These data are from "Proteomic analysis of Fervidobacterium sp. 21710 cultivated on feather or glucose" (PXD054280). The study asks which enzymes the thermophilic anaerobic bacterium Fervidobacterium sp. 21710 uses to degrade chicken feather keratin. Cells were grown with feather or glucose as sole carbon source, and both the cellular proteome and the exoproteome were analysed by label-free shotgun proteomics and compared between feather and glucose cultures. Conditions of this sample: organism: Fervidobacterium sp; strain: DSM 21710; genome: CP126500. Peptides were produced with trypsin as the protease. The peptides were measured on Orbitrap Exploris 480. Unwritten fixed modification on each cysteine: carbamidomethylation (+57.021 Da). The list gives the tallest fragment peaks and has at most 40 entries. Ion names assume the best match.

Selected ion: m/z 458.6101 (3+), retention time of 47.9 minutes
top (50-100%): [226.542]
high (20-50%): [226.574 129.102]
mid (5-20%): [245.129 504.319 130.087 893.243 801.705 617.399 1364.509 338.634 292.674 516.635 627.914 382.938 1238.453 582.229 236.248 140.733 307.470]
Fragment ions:
  129.10 y1-H2O
  130.09 y1-NH3
  504.32 y4
  617.40 y5
Putative IDs:
1. KTKDGVQLPFLK 60%
Neutral mass: 1372.808 Da